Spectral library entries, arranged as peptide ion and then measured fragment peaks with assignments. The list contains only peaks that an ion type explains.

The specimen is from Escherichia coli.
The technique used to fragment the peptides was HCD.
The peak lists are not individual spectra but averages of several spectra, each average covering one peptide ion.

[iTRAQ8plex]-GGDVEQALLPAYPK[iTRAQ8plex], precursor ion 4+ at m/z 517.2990
101.072	147	immonium Q
102.056	239	immonium E
136.076	999	immonium Y
274.688	561	y_2^2
305.210	215	cleaved tag
313.188	65	int QAL
332.161	51	int PAY
451.317	612	y_1
534.281	448	b_3
548.370	481	y_2
633.350	234	b_4
762.391	155	b_5
890.445	106	b_6
961.489	205	b_7
1074.568	97	b_8
Match confidence: 0.99

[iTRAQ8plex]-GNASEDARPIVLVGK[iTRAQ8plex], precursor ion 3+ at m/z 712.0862
305.210	245	cleaved tag
310.214	107	int PIV
362.232	304	b_1
451.317	272	y_1
476.275	196	b_2
508.340	290	y_2
547.313	135	b_3
553.281	228	b_8^2
607.409	125	y_3
628.923	999	y_9^2
720.495	114	y_4
764.423	145	b_12^2
813.968	108	b_13^2
878.415	667	b_6
1029.695	168	y_7
1088.526	113	b_8-NH3
Match confidence: 0.99

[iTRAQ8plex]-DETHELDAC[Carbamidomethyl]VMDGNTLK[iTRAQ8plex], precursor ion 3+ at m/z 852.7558
102.056	69	immonium E
110.072	620	immonium H
133.044	114	immonium C(cam)
305.211	154	cleaved tag
385.194	110	b_4-H2O^2
394.199	356	b_4^2
420.240	353	b_1
451.319	661	y_1
458.720	722	b_5^2
515.263	316	b_6^2
549.284	191	b_2
563.771	69	b_7-H2O^2
564.405	208	y_2
572.777	999	b_7^2
608.297	439	b_8^2
632.318	82	b_3-H2O
650.330	304	b_3
665.450	80	y_3
688.307	179	b_9^2
787.392	127	b_4
836.523	194	y_5
837.513	76	y_5 M+1
916.430	139	b_5
951.546	184	y_6
1082.591	147	y_7
1144.544	116	b_7
1215.579	67	b_8
Match confidence: 0.99

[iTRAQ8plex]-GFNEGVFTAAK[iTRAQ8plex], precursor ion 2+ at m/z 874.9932
305.210	617	cleaved tag
362.232	817	b_1
451.318	999	y_1
481.308	327	a_2
509.301	376	b_2
522.355	280	y_2
593.391	206	y_3
623.344	493	b_3
694.437	275	y_4
752.389	432	b_4
809.405	643	b_5
841.510	230	y_5
880.485	224	a_6
908.479	689	b_6
997.597	135	y_7
1055.544	266	b_7
1139.566	106	b_8-NH3
1298.670	215	b_10
Match confidence: 0.99